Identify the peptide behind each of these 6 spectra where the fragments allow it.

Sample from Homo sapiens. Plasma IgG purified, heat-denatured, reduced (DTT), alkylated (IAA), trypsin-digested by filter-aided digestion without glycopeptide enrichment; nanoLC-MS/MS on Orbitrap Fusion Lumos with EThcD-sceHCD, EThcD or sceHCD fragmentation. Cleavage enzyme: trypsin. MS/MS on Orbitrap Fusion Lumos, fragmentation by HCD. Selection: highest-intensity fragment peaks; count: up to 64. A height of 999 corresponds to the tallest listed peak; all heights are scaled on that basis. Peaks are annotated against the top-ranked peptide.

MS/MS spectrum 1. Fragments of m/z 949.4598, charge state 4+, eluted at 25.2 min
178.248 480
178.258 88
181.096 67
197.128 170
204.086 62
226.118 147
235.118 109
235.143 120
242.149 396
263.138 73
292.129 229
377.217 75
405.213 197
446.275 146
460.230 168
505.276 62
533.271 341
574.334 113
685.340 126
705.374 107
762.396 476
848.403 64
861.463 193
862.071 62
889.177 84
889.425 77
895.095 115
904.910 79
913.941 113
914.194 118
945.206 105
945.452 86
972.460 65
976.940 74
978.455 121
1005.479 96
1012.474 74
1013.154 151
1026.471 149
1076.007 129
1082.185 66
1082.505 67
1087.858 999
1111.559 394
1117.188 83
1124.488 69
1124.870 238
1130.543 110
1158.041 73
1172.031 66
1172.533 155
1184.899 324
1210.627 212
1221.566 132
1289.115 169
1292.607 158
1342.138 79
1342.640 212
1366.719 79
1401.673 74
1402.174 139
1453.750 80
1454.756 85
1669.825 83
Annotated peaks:
446.275: y3 +WLK
574.334: y4 +Q
705.374: y5 +M
762.396: y6 +G
861.463: y7 +V
1111.559: y9 +YS
1210.627: y10 +V
1366.719: y12 +GV
1453.750: y13 +S
1669.825: y15 +TD
1289.115: y23^2+
1401.673: y25^2+ +PQ
1087.858: y29^3+
1130.543: y30^3+ +Q
1184.899: y31^3+ +Y
242.149: b3 +AAV
405.213: b4 +Y
533.271: b5 +Q
1292.607: b24^2+
862.071: b24^3+
1342.138: b25^2+ +V
895.095: b25^3+
978.455: b27^3+ +YS
377.217: a4
505.276: a5
226.118: QP internal
235.118: PH internal
235.143: VY-CO internal
263.138: VY internal
292.129: YQ internal
460.230: PQPH internal
685.340: PQPHPQ internal
1342.640: b25^2+ M+1
1402.174: y25^2+ M+1
1454.756: y13 M+1
Rank 1: AAVYQPQPHPQPPPYGHC(cam)VTDSGVVYSVGMQWLK picked at isotope +1
Match probability: 0.80

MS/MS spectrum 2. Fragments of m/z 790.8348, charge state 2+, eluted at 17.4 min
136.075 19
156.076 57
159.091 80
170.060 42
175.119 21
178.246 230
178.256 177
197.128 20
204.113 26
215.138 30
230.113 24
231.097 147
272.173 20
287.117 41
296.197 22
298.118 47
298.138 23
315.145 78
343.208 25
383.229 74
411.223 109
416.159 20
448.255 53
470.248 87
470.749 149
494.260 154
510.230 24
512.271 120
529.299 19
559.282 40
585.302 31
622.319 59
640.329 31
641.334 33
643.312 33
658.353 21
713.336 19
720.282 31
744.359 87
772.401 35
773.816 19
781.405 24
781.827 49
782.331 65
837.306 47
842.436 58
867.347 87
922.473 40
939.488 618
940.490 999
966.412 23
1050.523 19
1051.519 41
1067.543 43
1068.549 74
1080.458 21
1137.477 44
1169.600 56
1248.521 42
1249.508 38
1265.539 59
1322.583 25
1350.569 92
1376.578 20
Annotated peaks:
156.076: y1 +H
287.117: y2 +M
720.282: y6
867.347: y7 +F
966.412: y8 +V
1080.458: y9 +N
1137.477: y10 +G
315.145: b2 +WQ
1248.521: y11-H2O
1376.578: y12-H2O
298.118: b2-NH3
781.827: precursor-H2O^2+
159.091: imm W
782.331: precursor-H2O^2+ M+1
Rank 1: WQEGNVFSC(cam)SVMH
Match probability: 0.90
Molecular formula: C68H97N19O21S2 | Explained intensity: 14% | Cleavages seen: 8 of 12 | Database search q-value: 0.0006 | Species: Homo sapiens | Residues the ladder does not order: W1-Q2, S8-V11

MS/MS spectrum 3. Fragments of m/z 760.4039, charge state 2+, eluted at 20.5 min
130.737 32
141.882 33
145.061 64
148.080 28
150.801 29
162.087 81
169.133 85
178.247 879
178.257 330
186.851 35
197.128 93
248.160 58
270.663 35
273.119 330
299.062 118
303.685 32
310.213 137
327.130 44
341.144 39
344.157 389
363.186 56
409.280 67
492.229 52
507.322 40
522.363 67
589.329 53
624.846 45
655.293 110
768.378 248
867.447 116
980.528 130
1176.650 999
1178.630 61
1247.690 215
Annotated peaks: nothing assigned
Rank 1: no reliable match

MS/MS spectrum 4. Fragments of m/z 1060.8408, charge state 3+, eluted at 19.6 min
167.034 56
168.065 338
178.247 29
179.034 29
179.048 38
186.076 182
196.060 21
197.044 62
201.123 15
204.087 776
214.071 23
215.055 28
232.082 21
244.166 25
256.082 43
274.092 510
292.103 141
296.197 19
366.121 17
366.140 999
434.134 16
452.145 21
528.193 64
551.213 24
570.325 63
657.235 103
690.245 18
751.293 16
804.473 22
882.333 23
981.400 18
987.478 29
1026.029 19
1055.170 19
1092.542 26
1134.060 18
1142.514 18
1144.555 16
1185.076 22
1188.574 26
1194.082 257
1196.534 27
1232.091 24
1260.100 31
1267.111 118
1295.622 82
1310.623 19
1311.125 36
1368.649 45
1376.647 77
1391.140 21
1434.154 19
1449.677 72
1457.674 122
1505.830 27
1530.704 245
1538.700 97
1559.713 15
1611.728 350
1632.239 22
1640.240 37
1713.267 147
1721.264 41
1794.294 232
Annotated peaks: nothing assigned
Rank 1: unknown

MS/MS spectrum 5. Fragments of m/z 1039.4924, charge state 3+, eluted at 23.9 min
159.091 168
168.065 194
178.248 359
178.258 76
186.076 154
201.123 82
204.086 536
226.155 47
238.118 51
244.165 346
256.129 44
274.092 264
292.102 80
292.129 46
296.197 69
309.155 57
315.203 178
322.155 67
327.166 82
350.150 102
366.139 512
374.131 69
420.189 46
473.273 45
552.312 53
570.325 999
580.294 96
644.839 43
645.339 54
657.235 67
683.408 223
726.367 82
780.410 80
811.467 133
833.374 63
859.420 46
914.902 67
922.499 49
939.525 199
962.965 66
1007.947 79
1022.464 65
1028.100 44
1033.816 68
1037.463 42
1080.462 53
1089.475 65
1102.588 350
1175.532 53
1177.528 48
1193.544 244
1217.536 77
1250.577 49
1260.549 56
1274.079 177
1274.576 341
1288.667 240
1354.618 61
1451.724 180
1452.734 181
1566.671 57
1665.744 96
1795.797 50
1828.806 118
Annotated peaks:
244.165: y2 +PK
315.203: y3 +A
473.273: y5 +GT
570.325: y6 +P
683.408: y7 +L
811.467: y8 +Q
939.525: y9 +Q
1102.588: y10 +Y
1288.667: y11 +W
644.839: y11^2+
201.123: b2 +VT
1080.462: b11
1193.544: b12 +I
1250.577: b13 +G
1828.806: b18
226.155: y2-H2O
552.312: y6-H2O
922.499: y9-NH3
296.197: b3-H2O
1175.532: b12-H2O
1033.816: precursor-NH3^3+
238.118: PGT-H2O internal
256.129: PGT internal
292.129: YQ internal
322.155: WY-CO internal
327.166: PGTA internal
350.150: WY internal
420.189: YQQ internal
159.091: imm W
645.339: y11^2+ M+1
Rank 1: VTISC(cam)SGSSSNIGNN(deam)YVSWYQQLPGTAPK
Match probability: 0.55
Other candidates: VTISC(cam)SGSSSNIGN(deam)NYVSWYQQLPGTAPK (prob. 0.35)
Species: Homo sapiens

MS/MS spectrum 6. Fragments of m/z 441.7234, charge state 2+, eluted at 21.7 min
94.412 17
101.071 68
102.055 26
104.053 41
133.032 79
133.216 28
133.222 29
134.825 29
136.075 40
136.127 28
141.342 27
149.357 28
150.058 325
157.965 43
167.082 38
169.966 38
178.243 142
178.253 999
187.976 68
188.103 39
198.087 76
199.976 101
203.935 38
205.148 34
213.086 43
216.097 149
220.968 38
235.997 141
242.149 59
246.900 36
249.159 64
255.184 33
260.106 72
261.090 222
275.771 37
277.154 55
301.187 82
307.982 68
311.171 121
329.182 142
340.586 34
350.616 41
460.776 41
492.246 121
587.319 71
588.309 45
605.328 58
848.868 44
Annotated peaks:
150.058: y1 +M
216.097: b2 +NT
329.182: b3 +L
492.246: b4 +Y
605.328: b5 +L
260.106: y2-H2O
261.090: y2-NH3
198.087: b2-H2O
311.171: b3-H2O
587.319: b5-H2O
188.103: a2
301.187: a3
101.071: imm Q
104.053: imm M
136.075: imm Y
Rank 1: NTLYLQM
Match probability: 0.98
Molecular formula: C39H63N9O12S | Explained intensity: 39% | Cleavages seen: 5 of 6 | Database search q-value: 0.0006 | Residues the ladder does not order: N1-T2